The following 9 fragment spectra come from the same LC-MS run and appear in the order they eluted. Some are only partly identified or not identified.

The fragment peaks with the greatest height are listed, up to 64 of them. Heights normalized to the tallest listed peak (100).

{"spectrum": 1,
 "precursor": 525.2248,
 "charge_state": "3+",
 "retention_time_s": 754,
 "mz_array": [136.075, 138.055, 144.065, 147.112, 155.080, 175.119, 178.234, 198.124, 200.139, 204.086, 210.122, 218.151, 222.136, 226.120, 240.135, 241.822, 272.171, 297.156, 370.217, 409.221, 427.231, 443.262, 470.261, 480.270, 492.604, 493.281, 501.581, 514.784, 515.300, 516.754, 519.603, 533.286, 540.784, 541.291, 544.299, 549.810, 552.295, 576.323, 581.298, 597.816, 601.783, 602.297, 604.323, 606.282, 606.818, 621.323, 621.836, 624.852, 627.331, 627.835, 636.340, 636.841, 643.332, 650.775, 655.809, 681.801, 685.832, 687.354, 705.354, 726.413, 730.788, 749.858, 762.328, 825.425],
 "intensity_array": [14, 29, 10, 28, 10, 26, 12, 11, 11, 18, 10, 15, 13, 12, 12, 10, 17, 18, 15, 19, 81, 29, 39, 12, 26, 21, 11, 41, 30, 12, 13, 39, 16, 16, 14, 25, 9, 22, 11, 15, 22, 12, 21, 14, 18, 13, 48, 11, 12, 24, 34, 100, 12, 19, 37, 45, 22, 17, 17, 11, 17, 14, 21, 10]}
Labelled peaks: 147.112 (y1+), 218.151 (y2+), 443.262 (y5+), 222.136 (y5++), 544.299 (y6+), 650.775 (y12++), 730.788 (y13++), 200.139 (y2-H2O+), 601.783 (y12-H3PO4++), 681.801 (y13-H3PO4++)
Leading candidate: LC[Carbamidomethyl]SRDS[Phospho]AC[Carbamidomethyl]TPGAAK, low / LC[Carbamidomethyl]SRDSAC[Carbamidomethyl]T[Phospho]PGAAK, very low / LC[Carbamidomethyl]S[Phospho]RDSAC[Carbamidomethyl]TPGAAK, very low
Localization is not certain.

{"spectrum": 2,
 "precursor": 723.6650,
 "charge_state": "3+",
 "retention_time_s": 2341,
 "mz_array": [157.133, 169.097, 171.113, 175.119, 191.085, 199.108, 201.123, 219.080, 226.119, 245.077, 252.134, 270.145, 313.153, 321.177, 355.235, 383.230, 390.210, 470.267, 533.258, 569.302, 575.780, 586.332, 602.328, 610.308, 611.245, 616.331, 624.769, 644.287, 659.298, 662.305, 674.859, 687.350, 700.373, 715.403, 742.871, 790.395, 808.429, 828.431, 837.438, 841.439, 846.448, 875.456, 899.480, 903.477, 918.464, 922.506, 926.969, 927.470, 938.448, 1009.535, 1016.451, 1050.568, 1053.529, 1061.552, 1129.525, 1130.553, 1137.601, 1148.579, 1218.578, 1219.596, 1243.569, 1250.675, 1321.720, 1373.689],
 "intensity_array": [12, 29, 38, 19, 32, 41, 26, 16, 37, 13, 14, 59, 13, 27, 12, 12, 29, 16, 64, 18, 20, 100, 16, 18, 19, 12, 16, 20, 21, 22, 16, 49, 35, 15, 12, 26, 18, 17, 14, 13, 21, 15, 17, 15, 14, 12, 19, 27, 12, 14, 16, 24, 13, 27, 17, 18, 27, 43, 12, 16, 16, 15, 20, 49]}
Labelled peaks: 175.119 (y1+), 390.210 (y3+), 586.332 (y5+), 700.373 (y6+), 828.431 (y7+), 219.080 (b2+), 569.302 (y5-NH3+), 926.969 (y16-H3PO4++), 1016.451 (b9-H3PO4+), 1129.525 (b10-H3PO4+), 1243.569 (b11-H3PO4+), 191.085 (a2+), 927.470 (y16-H3PO4++ isotope)
Leading candidate: SMES[Phospho]LRQDSLNQNPVSQR, low / SMESLRQDS[Phospho]LNQNPVSQR, very low
Localization is not certain.
Further peaks fit a co-eluting peptide: TPALSPQRPLTTQQPQSGTLKEPDSSK (4+), giving 199.108 (b2+), 270.145 (b3+), 321.177 (y3+), 383.230 (b4+), 533.258 (y5+), 790.395 (y7+), 903.477 (y8+), 1061.552 (y10+), 1148.579 (y11+), 1373.689 (y13+)

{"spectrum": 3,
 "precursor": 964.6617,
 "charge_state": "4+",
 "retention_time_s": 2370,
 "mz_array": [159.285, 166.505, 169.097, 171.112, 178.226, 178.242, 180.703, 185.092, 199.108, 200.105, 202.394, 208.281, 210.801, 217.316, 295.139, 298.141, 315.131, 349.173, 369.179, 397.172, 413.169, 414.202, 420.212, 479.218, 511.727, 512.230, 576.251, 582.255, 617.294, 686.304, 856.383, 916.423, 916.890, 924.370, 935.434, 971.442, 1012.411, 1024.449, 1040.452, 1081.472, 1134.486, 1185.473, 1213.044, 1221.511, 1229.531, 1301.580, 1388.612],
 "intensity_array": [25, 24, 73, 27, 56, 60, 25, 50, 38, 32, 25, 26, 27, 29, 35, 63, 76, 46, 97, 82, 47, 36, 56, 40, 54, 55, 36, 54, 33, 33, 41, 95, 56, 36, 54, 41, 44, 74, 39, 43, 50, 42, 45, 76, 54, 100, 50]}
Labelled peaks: 349.173 (y3+), 420.212 (y4+), 935.434 (y8+), 200.105 (b2+), 315.131 (b3+), 414.202 (b4+), 856.383 (b8+), 1301.580 (y12-H3PO4+), 1388.612 (y13-H3PO4+), 1185.473 (y21-H2O++), 1229.531 (y23-H3PO4++), 397.172 (b4-NH3+), 582.255 (b6-H2O+), 298.141 (int. PAE)
Leading candidate: QADVADQQTTELPAENGETENQSPAS[Phospho]EEEKEAKSD, low / QADVADQQTTELPAENGETENQS[Phospho]PASEEEKEAKSD, very low
Localization is not certain.

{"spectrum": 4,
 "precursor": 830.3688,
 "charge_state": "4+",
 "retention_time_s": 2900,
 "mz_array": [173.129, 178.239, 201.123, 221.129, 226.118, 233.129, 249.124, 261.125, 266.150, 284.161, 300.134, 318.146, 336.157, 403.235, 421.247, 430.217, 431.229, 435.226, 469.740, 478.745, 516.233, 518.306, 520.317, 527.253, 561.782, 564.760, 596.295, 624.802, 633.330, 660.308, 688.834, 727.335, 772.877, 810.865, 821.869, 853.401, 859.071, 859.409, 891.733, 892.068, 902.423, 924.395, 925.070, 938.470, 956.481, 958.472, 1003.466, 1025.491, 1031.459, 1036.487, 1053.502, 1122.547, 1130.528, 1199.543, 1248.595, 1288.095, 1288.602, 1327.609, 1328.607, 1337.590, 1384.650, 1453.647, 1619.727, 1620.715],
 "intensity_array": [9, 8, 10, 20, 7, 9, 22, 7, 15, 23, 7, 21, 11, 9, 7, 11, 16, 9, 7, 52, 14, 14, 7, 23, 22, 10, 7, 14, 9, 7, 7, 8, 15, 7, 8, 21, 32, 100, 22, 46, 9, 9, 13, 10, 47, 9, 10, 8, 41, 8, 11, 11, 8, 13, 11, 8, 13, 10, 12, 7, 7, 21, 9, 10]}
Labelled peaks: 518.306 (y4+), 633.330 (y5+), 430.217 (y7++), 956.481 (y8+), 478.745 (y8++), 924.395 (y25+++), 201.123 (b2+), 938.470 (y8-H2O+), 469.740 (y8-H2O++), 1025.491 (y9-H3PO4+), 1122.547 (y10-H3PO4+), 561.782 (y10-H3PO4++), 821.869 (y16-H3PO4++), 284.161 (b3-H2O+), 431.229 (b4-H2O+), 173.129 (a2+), 226.118 (int. PAG), 318.146 (int. STF-H2O), 336.157 (int. STF), 435.226 (int. STFV), 660.308 (int. PYQDR)
Leading candidate: LSTFVPYQDRGGQEPAGAGS[Phospho]PS[Phospho]PPEDRNTK, high

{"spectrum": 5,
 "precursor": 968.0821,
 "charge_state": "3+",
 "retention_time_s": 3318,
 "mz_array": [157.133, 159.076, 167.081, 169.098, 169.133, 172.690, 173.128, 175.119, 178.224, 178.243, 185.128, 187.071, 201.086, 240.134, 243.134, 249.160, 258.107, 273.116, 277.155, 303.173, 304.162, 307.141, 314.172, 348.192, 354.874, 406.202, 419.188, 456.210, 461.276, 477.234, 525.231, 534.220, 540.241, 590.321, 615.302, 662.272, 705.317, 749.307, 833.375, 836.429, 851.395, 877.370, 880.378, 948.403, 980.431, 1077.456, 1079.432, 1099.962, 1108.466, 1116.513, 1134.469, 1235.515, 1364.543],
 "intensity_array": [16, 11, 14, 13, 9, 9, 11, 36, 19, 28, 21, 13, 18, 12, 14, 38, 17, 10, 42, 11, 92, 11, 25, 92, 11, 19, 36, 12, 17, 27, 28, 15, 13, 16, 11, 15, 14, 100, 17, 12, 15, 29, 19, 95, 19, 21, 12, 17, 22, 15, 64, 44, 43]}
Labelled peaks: 175.119 (y1+), 304.162 (y2+), 419.188 (y3+), 534.220 (y4+), 662.272 (y5+), 749.307 (y6+), 877.370 (y7+), 948.403 (y8+), 1077.456 (y9+), 1134.469 (y10+), 1235.515 (y11+), 1364.543 (y12+), 185.128 (b2+), 348.192 (b3+), 461.276 (b4+), 590.321 (b5+), 880.378 (y16-H3PO4++), 157.133 (a2+), 159.076 (int. TG), 187.071 (int. GE), 201.086 (int. EA), 243.134 (int. LE), 249.160 (int. LY-CO), 258.107 (int. QE), 277.155 (int. LY), 456.210 (int. PTQE)
Leading candidate: ALYLEPSDGVS[Phospho]PTQETGEAQSQDDER, high / ALYLEPSDGVSPT[Phospho]QETGEAQSQDDER, very low
Localization is not certain.

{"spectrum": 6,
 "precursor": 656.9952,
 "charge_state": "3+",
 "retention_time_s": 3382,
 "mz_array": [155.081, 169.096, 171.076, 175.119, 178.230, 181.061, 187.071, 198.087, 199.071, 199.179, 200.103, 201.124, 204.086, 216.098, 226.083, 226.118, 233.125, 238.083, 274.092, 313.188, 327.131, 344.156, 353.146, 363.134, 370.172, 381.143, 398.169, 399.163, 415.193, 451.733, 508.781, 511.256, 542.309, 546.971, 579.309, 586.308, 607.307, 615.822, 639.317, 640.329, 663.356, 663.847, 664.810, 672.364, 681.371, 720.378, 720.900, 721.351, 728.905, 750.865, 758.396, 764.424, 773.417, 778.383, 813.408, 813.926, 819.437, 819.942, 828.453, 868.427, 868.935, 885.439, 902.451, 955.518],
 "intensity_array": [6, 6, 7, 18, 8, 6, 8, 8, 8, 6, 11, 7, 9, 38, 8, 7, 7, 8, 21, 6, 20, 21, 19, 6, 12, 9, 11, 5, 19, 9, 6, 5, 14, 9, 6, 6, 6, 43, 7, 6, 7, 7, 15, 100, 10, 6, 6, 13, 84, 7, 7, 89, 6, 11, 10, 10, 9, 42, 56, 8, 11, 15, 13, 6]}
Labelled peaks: 175.119 (y1+), 664.810 (y10++), 721.351 (y11++), 813.408 (y13++), 216.098 (b2+), 344.156 (b3+), 415.193 (b4+), 902.451 (y7-H3PO4+), 451.733 (y7-H3PO4++), 615.822 (y10-H3PO4++), 672.364 (y11-H3PO4++), 728.905 (y12-H3PO4++), 764.424 (y13-H3PO4++), 828.453 (y14-H3PO4++), 868.427 (y14-H2O++), 198.087 (b2-H2O+), 199.071 (b2-NH3+), 327.131 (b3-NH3+), 398.169 (b4-NH3+), 511.256 (b5-NH3+), 200.103 (int. QA), 201.124 (int. LS), 313.188 (int. QAI), 868.935 (y14-H2O++ isotope)
Leading candidate: TNQAILSQLYQS[Phospho]PNRR, very high

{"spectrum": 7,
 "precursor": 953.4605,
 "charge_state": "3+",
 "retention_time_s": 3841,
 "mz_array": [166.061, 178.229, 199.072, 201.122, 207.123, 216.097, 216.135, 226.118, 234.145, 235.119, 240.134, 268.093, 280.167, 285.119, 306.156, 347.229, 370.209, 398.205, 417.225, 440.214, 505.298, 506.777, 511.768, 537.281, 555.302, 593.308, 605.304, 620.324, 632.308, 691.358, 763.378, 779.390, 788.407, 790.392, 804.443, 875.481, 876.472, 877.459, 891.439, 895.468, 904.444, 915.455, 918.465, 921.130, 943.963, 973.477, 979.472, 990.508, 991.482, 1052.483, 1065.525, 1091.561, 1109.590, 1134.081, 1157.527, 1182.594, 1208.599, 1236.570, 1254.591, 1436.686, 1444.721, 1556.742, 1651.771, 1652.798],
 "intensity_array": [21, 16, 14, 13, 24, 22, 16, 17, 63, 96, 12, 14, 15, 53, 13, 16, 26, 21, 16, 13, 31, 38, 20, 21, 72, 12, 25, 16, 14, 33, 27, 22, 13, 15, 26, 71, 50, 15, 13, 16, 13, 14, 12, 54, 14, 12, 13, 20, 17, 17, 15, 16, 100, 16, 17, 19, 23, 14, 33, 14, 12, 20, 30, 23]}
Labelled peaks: 234.145 (y2+), 347.229 (y3+), 505.298 (y5+), 620.324 (y6+), 691.358 (y7+), 804.443 (y8+), 875.481 (y9+), 506.777 (y10++), 1109.590 (y11+), 555.302 (y11++), 1556.742 (y16+), 216.097 (b2+), 216.135 (y2-H2O+), 201.122 (y4-NH3++), 1652.798 (y17-NH3+), 199.072 (b2-NH3+), 285.119 (b3-H3PO4+), 398.205 (b4-H3PO4+), 632.308 (b6-H3PO4+), 790.392 (b8-H3PO4+), 891.439 (b9-H3PO4+), 990.508 (b10-H3PO4+), 1651.771 (b17-H3PO4+), 207.123 (int. PH-CO), 235.119 (int. PH), 306.156 (int. PHA), 605.304 (int. PHALAD)
Leading candidate: SQS[Phospho]LPHSATVTLSGTSDPHALADSALSK, moderate / SQSLPHS[Phospho]ATVTLSGTSDPHALADSALSK, very low / SQSLPHSATVT[Phospho]LSGTSDPHALADSALSK, very low / SQSLPHSAT[Phospho]VTLSGTSDPHALADSALSK, very low
Localization is not certain.

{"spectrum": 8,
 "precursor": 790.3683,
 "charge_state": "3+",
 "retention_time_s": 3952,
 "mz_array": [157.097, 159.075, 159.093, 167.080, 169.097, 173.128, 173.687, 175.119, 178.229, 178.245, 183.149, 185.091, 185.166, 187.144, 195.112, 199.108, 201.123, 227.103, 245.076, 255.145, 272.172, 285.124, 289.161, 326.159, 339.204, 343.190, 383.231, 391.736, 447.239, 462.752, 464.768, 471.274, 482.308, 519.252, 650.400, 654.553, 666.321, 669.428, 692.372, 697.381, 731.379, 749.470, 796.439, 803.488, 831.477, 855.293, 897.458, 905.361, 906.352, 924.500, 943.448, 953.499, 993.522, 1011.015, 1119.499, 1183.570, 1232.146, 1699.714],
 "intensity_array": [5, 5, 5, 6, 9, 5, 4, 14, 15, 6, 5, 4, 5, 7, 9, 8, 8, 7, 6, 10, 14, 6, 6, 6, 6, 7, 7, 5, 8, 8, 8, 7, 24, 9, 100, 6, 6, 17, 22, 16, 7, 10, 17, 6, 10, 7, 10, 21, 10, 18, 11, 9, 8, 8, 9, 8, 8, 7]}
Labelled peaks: 175.119 (y1+), 289.161 (y2+), 519.252 (y4+), 343.190 (b2+), 697.381 (b6+), 796.439 (b7+), 924.500 (b8+), 462.752 (b8++), 905.361 (y8-H3PO4+), 1119.499 (y10-H3PO4+), 326.159 (b2-NH3+), 159.093 (Imm-W)
Leading candidate: WRPSIGVQVETIS[Phospho]DSDTENR, low / WRPSIGVQVETISDS[Phospho]DTENR, low
Localization is not certain.

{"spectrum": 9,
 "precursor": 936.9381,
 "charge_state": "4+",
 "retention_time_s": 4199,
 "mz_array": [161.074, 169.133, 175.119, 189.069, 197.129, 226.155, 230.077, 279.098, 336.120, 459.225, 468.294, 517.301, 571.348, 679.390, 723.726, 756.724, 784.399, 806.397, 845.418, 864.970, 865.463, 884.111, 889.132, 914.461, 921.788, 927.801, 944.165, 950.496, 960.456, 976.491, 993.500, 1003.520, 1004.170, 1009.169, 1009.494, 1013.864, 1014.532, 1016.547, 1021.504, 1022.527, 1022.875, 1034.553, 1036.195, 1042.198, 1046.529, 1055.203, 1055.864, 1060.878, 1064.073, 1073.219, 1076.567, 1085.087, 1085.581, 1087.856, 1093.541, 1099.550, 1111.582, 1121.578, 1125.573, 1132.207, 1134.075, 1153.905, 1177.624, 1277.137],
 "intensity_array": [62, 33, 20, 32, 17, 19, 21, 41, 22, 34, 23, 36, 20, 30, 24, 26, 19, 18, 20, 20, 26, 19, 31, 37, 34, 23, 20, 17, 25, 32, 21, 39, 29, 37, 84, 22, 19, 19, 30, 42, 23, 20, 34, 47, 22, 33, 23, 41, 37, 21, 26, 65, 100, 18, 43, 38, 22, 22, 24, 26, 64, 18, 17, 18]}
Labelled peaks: 175.119 (y1+), 468.294 (y4+), 679.390 (y6+), 517.301 (y9++), 1021.504 (y20++), 1134.075 (y22++), 921.788 (y26+++), 1093.541 (y31+++), 189.069 (b2+), 864.970 (y17-H3PO4++), 1085.087 (y22-H3PO4++), 1125.573 (y22-NH3++), 161.074 (a2+), 336.120 (int. YDG), 459.225 (int. PVFD), 1085.581 (y22-H3PO4++ isotope)
Leading candidate: GMYDGPVFDLTTT[Phospho]PKGGTPAGSTRGS[Phospho]PTRPNPPVR, very low / GMYDGPVFDLT[Phospho]TTPKGGTPAGSTRGS[Phospho]PTRPNPPVR, very low / GMYDGPVFDLTT[Phospho]TPKGGTPAGSTRGS[Phospho]PTRPNPPVR, very low / GMYDGPVFDLTTT[Phospho]PKGGTPAGS[Phospho]TRGSPTRPNPPVR, very low
Localization is not certain.

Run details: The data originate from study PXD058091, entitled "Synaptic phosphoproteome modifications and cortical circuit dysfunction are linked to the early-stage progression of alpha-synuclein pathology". Species of origin: Mus musculus. Sample conditions: strain: C57; material: sensorimotor cortex homogenate; treatment: monomeric alpha-synuclein (control); time: 3 months post-injection; extract: phosphopeptide enrichment (PolyMAC). The proteins were cleaved with trypsin. Mass spectrometer Orbitrap Fusion Lumos, fragmentation HCD.